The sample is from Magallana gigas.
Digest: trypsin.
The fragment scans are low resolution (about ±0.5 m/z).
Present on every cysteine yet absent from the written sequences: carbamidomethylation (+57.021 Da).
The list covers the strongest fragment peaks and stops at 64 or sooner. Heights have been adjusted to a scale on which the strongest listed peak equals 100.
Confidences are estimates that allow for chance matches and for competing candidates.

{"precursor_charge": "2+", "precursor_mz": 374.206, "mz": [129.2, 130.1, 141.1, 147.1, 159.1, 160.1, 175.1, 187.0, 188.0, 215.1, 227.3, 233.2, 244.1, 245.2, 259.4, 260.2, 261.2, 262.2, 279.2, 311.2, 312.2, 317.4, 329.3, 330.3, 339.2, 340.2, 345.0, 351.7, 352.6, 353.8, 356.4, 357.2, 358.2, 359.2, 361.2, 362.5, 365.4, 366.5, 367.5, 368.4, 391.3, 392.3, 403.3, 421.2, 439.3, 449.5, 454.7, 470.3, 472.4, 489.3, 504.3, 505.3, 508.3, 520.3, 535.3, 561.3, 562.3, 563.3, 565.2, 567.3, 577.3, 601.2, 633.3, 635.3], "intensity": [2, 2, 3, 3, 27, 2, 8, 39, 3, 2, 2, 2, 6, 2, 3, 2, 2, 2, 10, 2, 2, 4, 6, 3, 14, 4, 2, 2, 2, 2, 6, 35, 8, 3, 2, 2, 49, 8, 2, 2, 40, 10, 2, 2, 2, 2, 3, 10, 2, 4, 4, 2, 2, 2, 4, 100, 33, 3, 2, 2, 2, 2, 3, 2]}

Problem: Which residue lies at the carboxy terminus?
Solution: K (lysine).

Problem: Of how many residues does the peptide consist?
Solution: Peptide length = 7 residues.

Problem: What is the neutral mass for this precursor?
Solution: 746.397 Da; that is (m/z − 1.00728) times 2.

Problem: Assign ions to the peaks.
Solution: {"y1 +K": 147.1, "y3 +PF": 391.3, "y4 +L": 504.3, "y5 +G": 561.3, "b2 +DA": 187.0, "b3 +G": 244.1, "b4 +L": 357.2, "y1-NH3": 130.1, "b4-H2O": 339.2, "a2": 159.1, "parent-H2O^2": 365.4, "b4 M+1": 358.2, "y3 M+1": 392.3, "y5 M+1": 562.3}

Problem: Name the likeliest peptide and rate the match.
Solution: DAGLPFK (prob. 0.98)